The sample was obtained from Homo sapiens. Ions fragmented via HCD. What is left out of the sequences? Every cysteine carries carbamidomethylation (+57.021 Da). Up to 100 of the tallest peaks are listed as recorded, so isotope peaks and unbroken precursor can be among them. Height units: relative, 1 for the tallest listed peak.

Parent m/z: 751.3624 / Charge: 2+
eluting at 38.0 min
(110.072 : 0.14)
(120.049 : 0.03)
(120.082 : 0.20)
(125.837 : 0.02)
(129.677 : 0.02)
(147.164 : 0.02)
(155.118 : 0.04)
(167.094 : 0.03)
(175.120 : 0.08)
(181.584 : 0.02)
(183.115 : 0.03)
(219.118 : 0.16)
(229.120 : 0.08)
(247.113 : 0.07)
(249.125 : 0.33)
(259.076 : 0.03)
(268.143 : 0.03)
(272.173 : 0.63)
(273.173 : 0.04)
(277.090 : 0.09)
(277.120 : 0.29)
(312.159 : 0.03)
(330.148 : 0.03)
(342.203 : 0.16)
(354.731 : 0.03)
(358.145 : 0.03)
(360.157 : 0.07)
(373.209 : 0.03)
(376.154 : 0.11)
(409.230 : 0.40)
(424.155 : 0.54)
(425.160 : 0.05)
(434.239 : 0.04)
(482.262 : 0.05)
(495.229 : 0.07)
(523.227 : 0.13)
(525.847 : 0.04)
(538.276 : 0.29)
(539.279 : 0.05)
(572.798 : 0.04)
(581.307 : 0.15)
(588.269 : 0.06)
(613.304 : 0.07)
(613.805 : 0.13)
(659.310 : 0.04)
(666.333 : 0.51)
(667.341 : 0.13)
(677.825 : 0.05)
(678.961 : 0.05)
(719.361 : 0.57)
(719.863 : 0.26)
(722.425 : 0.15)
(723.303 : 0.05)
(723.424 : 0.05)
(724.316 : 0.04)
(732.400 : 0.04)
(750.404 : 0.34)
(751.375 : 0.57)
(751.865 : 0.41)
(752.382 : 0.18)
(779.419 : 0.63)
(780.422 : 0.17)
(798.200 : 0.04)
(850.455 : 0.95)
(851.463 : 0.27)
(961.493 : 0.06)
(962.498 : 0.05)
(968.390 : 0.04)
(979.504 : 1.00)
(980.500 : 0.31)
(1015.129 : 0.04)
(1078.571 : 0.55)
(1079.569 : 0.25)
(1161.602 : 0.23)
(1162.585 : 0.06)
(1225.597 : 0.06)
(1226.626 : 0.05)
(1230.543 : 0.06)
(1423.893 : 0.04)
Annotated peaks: 110.07 is imm. H, 120.08 is imm. F, 175.12 is y1, 219.12 is internal M[Oxidation]V-CO, 229.12 is internal VE, 247.11 is internal M[Oxidation]V, 249.13 is a2, 272.17 is y2, 277.12 is b2, 358.15 is internal EM[Oxidation]V-H2O, 360.16 is b3-CH4SO, 376.15 is internal EM[Oxidation]V, 409.23 is y3, 424.16 is b3, 425.16 is b3 13C, 495.23 is a4, 523.23 is b4, 538.28 is y4, 539.28 is y4 13C, 581.31 is y10-CH4SO 2+, 588.27 is b5-CH4SO, 613.30 is y10 2+, 659.31 is b6-CH4SO, 666.33 is y5, 667.34 is y5 13C, 677.83 is y11 2+, 719.36 is precursor-CH4SO 2+, 719.86 is precursor-CH4SO 2+ 13C, 723.30 is b6, 779.42 is y6, 780.42 is y6 13C, 850.46 is y7, 851.46 is y7 13C, 961.49 is y8-H2O, 962.50 is y8-H2O 13C, 979.50 is y8, 980.50 is y8 13C, 1078.57 is y9, 1079.57 is y9 13C, 1161.60 is y10-CH4SO, 1225.60 is y10, 1230.54 is b10
Hits:
  FEM[Oxidation]VEALQEHPR: 0.99
Elemental formula: C65H100N18O21S
Precursor mass error: +4.7 ppm
Matched intensity: 77%
Protein match: LLGL scribble cell polarity complex component 2 (LLGL2, Q6P1M3)
Residues: 188-199
Taxon: Homo sapiens
Neutral mass: 1500.710 Da